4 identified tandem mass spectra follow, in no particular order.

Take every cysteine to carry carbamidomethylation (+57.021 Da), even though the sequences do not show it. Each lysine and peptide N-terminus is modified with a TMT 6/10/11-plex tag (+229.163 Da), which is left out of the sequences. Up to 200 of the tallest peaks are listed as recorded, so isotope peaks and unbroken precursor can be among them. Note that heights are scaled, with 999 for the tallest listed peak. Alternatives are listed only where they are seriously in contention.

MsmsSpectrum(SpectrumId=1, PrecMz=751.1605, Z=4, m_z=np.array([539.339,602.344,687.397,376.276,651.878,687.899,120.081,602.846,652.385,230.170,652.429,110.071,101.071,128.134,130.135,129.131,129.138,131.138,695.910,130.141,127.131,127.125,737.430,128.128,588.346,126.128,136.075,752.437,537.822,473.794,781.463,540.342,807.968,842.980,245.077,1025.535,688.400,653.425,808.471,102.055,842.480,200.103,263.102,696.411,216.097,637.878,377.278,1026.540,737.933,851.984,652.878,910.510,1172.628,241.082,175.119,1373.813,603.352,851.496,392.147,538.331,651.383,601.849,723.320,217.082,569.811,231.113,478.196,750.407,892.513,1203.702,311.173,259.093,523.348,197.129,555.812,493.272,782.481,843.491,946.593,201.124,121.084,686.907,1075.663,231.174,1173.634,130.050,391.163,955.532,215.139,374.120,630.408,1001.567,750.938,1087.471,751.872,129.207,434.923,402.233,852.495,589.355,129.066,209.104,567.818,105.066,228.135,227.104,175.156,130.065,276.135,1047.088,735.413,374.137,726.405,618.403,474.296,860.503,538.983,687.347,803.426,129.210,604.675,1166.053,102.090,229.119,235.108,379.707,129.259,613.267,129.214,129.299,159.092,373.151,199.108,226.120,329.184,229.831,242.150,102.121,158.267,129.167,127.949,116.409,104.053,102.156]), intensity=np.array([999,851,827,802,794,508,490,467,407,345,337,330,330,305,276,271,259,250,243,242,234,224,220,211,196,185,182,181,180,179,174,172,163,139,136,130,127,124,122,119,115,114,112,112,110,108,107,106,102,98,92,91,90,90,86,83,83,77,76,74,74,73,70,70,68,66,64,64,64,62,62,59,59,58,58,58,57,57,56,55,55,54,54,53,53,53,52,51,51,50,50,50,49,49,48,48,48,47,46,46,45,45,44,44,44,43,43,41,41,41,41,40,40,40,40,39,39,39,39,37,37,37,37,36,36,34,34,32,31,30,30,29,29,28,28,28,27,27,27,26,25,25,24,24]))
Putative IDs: {"KEVMQEVAQLSQFDEELYK": 0.99}
Modifications: only the fixed ones; Formula: C126[13C]12H220N27[15N]3O41S; Mass error: +1.4 ppm; Explained intensity: 72%
Annotated peaks: 539.339 is y2; 602.344 is b6(2+); 687.397 is b8(2+); 376.276 is y1; 651.878 is b7(2+); 687.899 is b8(2+) isotope; 120.081 is imm F; 602.846 is b6(2+) isotope; 652.385 is b7(2+) isotope; 230.170 is tag ion; 652.429 is y3; 101.071 is imm Q; 128.134 is tag reporter; 130.135 is tag reporter; 129.131 is tag reporter; 129.138 is tag reporter; 131.138 is tag reporter; 130.141 is tag reporter; 127.131 is tag reporter; 127.125 is tag reporter; 128.128 is tag reporter; 126.128 is tag reporter; 136.075 is imm Y; 537.822 is b5(2+); 473.794 is b4(2+); 781.463 is y4; 540.342 is y2 isotope; 807.968 is b10(2+); 842.980 is b11-H2O(2+) isotope; 245.077 is int. DE; 1025.535 is y6; 688.400 is b8(2+) 2nd isotope; 808.471 is b10(2+) isotope; 102.055 is imm E; 842.480 is b11-H2O(2+); 200.103 is int. AQ; 263.102 is int. FD; 216.097 is int. SQ; 377.278 is y1 isotope; 1026.540 is y6 isotope; 910.510 is y5; 241.082 is int. EE-H2O; 603.352 is b6(2+) 2nd isotope; 392.147 is int. FDE; 217.082 is int. DE-CO; 478.196 is int. SQFD; 311.173 is int. QLS-H2O; 259.093 is int. EE; 201.124 is int. LS; 121.084 is imm F isotope; 231.174 is tag ion isotope; 391.163 is int. QFD; 374.120 is int. DEE; 276.135 is int. QF; 374.137 is int. FDE-H2O; 474.296 is b4(2+) isotope; 229.119 is int. EV; 235.108 is int. FD-CO; 329.184 is int. QLS; 242.150 is int. QL; 104.053 is imm M

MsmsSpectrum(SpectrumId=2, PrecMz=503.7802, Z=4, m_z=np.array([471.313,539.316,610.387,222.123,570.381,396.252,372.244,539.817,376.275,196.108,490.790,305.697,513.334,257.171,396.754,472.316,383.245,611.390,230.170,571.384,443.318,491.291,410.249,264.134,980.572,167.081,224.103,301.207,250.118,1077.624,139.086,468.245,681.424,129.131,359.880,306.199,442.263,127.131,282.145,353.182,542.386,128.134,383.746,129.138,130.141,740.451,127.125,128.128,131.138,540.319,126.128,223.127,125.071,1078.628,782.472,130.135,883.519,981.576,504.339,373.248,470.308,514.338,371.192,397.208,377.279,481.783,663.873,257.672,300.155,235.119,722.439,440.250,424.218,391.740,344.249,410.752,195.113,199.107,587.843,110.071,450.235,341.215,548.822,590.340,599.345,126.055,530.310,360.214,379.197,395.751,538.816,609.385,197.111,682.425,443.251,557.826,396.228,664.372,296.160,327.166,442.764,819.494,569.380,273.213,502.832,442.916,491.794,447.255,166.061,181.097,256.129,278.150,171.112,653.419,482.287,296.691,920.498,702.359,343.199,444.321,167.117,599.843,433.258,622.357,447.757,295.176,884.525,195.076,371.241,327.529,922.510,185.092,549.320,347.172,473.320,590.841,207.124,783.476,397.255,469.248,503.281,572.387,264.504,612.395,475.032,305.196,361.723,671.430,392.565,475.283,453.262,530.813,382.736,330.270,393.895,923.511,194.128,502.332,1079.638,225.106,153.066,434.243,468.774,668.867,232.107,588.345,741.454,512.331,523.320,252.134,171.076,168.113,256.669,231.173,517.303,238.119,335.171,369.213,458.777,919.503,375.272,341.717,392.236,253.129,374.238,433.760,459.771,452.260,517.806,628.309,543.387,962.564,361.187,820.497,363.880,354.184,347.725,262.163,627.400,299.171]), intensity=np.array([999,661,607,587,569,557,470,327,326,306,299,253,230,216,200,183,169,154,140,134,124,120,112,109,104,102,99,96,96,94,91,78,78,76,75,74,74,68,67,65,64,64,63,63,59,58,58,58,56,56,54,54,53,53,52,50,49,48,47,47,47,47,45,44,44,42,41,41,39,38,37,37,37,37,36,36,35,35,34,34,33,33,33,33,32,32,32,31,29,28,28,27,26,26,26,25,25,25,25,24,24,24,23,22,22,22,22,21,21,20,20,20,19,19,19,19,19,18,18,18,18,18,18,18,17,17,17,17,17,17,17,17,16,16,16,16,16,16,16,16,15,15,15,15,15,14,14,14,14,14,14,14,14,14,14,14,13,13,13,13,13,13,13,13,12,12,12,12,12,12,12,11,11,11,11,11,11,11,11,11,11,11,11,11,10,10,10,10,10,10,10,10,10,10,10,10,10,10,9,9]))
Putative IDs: {"AAVVTS(+79.97)PPPTTAPHK": 0.99}
Modifications: phosphorylation on S6; Formula: C82[13C]8H149N20[15N]2O27P; Mass error: +0.4 ppm; Explained intensity: 67%
Annotated peaks: 471.313 is b3; 539.316 is y8(2+); 610.387 is y3; 570.381 is b4; 372.244 is b2; 539.817 is y8(2+) isotope; 376.275 is y1; 490.790 is y7(2+); 305.697 is y3(2+); 513.334 is y2; 257.171 is y2(2+); 472.316 is b3 isotope; 611.390 is y3 isotope; 230.170 is tag ion; 571.384 is b4 isotope; 443.318 is a3; 491.291 is y7(2+) isotope; 980.572 is y7; 301.207 is b1; 1077.624 is y8; 468.245 is int. PPTTA; 681.424 is y4; 129.131 is tag reporter; 359.880 is y8(3+); 306.199 is y3(2+) isotope; 442.263 is y6(2+); 127.131 is tag reporter; 282.145 is int. PTT-H2O; 542.386 is a4; 128.134 is tag reporter; 129.138 is tag reporter; 130.141 is tag reporter; 740.451 is b6-H3PO4; 127.125 is tag reporter; 128.128 is tag reporter; 131.138 is tag reporter; 540.319 is y8(2+) 2nd isotope; 126.128 is tag reporter; 1078.628 is y8 isotope; 782.472 is y5; 130.135 is tag reporter; 883.519 is y6; 981.576 is y7 isotope; 373.248 is b2 isotope; 514.338 is y2 isotope; 371.192 is int. PTTA; 397.208 is int. PPTT; 377.279 is y1 isotope; 481.783 is y7-H2O(2+); 257.672 is y2(2+) isotope; 300.155 is int. PTT; 235.119 is int. PH; 391.740 is y5(2+); 344.249 is a2; 195.113 is int. PP; 199.107 is int. PT; 587.843 is y9(2+); 110.071 is imm H; 341.215 is y4(2+); 530.310 is y8-H2O(2+); 360.214 is y8(3+) isotope; 682.425 is y4 isotope; 296.160 is int. PPT; 442.764 is y6(2+) isotope; 273.213 is a1; 491.794 is y7(2+) 2nd isotope; 181.097 is int. PT-H2O; 278.150 is int. PPT-H2O; 171.112 is int. AV; 653.419 is b5-H2O; 482.287 is y7-H2O(2+) isotope; 444.321 is a3 isotope; 167.117 is int. PP-CO; 433.258 is y6-H2O(2+); 622.357 is y10-H3PO4(2+); 295.176 is y6(3+); 884.525 is y6 isotope; 327.529 is y7(3+); 473.320 is b3 2nd isotope; 207.124 is int. PH-CO; 783.476 is y5 isotope; 469.248 is int. PPTTA isotope; 572.387 is b4 2nd isotope; 612.395 is y3 2nd isotope; 671.430 is b5; 530.813 is y8-H2O(2+) isotope; 382.736 is y5-H2O(2+); 1079.638 is y8 2nd isotope; 588.345 is y9(2+) isotope; 741.454 is b6-H3PO4 isotope; 231.173 is tag ion isotope; 341.717 is y4(2+) isotope; 433.760 is y6-H2O(2+) isotope; 543.387 is a4 isotope; 962.564 is y7-H2O

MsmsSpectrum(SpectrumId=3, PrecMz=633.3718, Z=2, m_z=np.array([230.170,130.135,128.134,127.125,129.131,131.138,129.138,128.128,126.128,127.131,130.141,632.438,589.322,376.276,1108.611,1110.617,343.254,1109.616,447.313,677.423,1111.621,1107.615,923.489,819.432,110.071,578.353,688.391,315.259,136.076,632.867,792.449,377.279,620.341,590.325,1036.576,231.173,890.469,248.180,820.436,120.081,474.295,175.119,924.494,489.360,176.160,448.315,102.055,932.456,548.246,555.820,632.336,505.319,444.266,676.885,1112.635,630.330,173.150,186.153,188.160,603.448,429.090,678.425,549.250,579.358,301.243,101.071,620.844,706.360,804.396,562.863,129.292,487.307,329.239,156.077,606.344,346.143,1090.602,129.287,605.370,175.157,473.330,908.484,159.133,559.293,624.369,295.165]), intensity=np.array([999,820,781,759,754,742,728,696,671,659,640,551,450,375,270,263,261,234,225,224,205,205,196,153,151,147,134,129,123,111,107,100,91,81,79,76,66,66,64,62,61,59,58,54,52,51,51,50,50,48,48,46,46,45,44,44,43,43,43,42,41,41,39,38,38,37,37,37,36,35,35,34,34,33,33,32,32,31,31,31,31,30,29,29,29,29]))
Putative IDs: {"LMDVMAK": 0.99}
Modifications: only the fixed ones; Formula: C50[13C]8H102N10[15N]2O14S2; Mass error: +0.1 ppm; Explained intensity: 74%
Annotated peaks: 230.170 is tag ion; 130.135 is tag reporter; 128.134 is tag reporter; 127.125 is tag reporter; 129.131 is tag reporter; 131.138 is tag reporter; 129.138 is tag reporter; 128.128 is tag reporter; 126.128 is tag reporter; 127.131 is tag reporter; 130.141 is tag reporter; 589.322 is b3; 376.276 is y1; 343.254 is b1; 447.313 is y2; 677.423 is y4; 923.489 is y6; 819.432 is b5; 578.353 is y3; 688.391 is b4; 315.259 is a1; 792.449 is y5; 377.279 is y1 isotope; 590.325 is b3 isotope; 231.173 is tag ion isotope; 890.469 is b6; 820.436 is b5 isotope; 474.295 is b2; 924.494 is y6 isotope; 448.315 is y2 isotope; 678.425 is y4 isotope; 579.358 is y3 isotope; 346.143 is int. MDV; 624.369 is precursor-H2O(2+)

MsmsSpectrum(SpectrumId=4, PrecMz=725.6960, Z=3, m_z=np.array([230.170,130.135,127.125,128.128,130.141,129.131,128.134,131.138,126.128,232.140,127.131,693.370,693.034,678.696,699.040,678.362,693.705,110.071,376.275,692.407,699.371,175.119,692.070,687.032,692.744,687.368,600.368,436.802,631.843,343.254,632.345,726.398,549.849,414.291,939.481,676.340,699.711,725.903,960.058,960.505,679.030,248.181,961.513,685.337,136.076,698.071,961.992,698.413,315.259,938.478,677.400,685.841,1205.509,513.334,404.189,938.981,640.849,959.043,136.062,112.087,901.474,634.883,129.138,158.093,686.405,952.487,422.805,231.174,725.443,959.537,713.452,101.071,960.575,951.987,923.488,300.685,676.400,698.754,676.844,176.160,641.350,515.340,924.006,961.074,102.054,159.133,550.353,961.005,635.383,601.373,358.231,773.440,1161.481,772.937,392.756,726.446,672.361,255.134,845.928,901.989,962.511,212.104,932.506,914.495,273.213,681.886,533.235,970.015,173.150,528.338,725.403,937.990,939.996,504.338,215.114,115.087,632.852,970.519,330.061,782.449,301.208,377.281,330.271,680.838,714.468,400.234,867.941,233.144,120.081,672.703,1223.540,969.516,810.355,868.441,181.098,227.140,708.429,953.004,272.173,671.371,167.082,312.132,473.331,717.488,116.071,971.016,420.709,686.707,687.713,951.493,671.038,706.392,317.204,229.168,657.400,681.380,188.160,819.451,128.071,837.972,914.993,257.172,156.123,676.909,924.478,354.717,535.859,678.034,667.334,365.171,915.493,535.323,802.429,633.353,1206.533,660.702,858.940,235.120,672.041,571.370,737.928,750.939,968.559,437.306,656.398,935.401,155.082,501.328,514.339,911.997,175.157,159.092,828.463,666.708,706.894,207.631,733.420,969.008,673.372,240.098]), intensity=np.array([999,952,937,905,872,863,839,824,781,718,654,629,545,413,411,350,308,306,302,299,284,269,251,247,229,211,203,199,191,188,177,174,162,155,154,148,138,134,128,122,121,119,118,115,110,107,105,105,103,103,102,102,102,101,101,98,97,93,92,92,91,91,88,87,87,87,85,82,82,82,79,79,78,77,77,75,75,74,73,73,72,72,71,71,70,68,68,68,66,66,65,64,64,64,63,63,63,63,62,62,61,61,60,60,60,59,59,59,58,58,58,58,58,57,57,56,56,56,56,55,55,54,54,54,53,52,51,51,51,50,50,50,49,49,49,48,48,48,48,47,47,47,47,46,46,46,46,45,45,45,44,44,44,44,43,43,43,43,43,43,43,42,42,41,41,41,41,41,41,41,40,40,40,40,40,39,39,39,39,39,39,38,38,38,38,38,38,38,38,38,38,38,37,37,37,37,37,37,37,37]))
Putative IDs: {"LATKPETS(+79.97)FEEGDGR": 0.90, "LATKPET(+79.97)SFEEGDGR": 0.10}
Localization is not certain.
Modifications: phosphorylation on S8; Formula: C85[13C]8H150N21[15N]2O34P; Mass error: -0.0 ppm; Explained intensity: 52%
Annotated peaks (top candidate): 230.170 is tag ion; 130.135 is tag reporter; 127.125 is tag reporter; 128.128 is tag reporter; 130.141 is tag reporter; 129.131 is tag reporter; 128.134 is tag reporter; 131.138 is tag reporter; 126.128 is tag reporter; 232.140 is y2; 127.131 is tag reporter; 693.370 is precursor-H3PO4(3+) isotope; 693.034 is precursor-H3PO4(3+); 693.705 is precursor-H3PO4(3+) 2nd isotope; 175.119 is y1; 600.368 is b7(2+); 436.802 is b4(2+); 343.254 is b1; 549.849 is b6(2+); 414.291 is b2; 315.259 is a1; 1205.509 is y11-H3PO4; 404.189 is y4; 112.087 is imm R-NH3; 634.883 is b8-H3PO4(2+); 129.138 is tag reporter; 158.093 is y1-NH3; 952.487 is b14-H3PO4(2+) isotope; 231.174 is tag ion isotope; 951.987 is b14-H3PO4(2+); 923.488 is b13-H3PO4(2+); 515.340 is b3; 102.054 is imm E; 550.353 is b6(2+) isotope; 635.383 is b8-H3PO4(2+) isotope; 773.440 is b10-H3PO4(2+) isotope; 772.937 is b10-H3PO4(2+); 533.235 is y5; 215.114 is y2-NH3; 233.144 is y2 isotope; 120.081 is imm F; 437.306 is b4(2+) isotope

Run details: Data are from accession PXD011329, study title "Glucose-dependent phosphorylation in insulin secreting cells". The sample is from Rattus norvegicus. Digestion was done with trypsin. The peptides were measured on LTQ Orbitrap Elite.